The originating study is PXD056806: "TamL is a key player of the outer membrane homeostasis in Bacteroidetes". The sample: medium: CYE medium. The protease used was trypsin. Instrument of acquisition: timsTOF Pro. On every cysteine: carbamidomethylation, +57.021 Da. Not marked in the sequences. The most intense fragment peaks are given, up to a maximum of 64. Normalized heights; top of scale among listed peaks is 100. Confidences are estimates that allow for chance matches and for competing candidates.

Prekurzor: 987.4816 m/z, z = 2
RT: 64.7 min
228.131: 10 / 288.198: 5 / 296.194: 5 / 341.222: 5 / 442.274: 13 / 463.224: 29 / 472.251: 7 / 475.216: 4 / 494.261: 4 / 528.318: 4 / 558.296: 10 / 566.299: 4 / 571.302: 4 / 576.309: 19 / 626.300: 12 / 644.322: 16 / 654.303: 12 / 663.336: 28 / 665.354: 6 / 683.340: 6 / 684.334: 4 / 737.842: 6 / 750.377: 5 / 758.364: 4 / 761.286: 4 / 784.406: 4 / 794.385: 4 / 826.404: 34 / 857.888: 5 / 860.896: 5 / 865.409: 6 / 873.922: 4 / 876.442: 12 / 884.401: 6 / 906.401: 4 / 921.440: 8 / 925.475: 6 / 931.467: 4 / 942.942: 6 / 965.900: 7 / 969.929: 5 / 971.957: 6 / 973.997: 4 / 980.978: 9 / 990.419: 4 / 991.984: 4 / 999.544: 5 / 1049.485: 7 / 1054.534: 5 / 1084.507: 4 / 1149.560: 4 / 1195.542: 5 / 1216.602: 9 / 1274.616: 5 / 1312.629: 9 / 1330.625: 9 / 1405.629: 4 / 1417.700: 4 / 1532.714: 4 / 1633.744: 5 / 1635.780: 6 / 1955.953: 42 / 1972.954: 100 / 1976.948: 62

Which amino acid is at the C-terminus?
R (arginine).

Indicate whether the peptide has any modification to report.
None to report.

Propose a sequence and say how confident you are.
NILTDSGGYQVYSLSSNR (firm)

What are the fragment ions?
b2 = 228.131; b3 = 341.222; b4 = 442.274; y4 = 463.224; y5-H2O = 558.296; y5 = 576.309; b6 = 644.322; y6 = 663.336; b7-H2O = 683.340; b8 = 758.364; y7 = 826.404; y16-NH3++ = 865.409; y16++ = 873.922; b9 = 921.440; y8 = 925.475; b10 = 1049.485; y10 = 1216.602; y12-H2O = 1312.629; y12 = 1330.625; y14 = 1532.714; y15 = 1633.744

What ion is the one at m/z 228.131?
What appears at m/z 228.131 is b2, namely the first 2 residues (NI), charge 1+.